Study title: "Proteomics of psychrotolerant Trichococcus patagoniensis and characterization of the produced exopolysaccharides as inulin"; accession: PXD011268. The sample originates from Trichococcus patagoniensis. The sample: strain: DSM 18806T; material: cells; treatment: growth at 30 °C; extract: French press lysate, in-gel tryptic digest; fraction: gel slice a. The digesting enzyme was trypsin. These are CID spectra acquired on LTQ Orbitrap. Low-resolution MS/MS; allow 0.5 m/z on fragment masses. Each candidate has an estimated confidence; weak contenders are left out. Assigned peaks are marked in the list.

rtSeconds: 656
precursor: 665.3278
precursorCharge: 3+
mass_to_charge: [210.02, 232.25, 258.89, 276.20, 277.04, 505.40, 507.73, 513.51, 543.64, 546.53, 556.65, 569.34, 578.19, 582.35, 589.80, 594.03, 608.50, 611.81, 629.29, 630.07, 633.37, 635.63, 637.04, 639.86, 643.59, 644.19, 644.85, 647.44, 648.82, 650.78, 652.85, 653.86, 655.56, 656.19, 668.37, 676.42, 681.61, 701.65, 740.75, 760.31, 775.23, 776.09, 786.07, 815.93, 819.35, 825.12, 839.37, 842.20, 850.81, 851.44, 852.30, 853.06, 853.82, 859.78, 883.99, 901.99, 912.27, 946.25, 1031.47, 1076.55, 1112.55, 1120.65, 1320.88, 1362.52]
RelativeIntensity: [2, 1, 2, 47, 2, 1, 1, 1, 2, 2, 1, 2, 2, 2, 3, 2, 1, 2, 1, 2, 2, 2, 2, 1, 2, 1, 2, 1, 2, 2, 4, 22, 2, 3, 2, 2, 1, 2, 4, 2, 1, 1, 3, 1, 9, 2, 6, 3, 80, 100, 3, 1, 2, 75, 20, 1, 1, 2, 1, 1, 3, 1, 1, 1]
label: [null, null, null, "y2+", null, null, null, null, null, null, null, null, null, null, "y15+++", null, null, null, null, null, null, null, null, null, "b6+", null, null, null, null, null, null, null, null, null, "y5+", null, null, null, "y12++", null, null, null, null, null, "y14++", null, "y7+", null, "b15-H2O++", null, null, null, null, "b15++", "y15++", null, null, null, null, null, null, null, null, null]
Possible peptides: {"QVESAQKRVEGNNYDTR": "99%"}
Mods: none
Chemical formula: C81H132N28O31
Calculated monoisotopic mass: 1992.9613 Da
Precursor mass error: +0.1 ppm
Share of listed intensity explained: 54%
Cleavages seen: 7 of 16
From protein: Protein translocase subunit SecA (secA, A0A2T5IMH3)
Residues: 580-596
Precursor neutral mass: 1992.962 Da
Order taken from the database: Q1-V2, S4-A5, K7-E10, G11-N12, N13-D15, T16-R17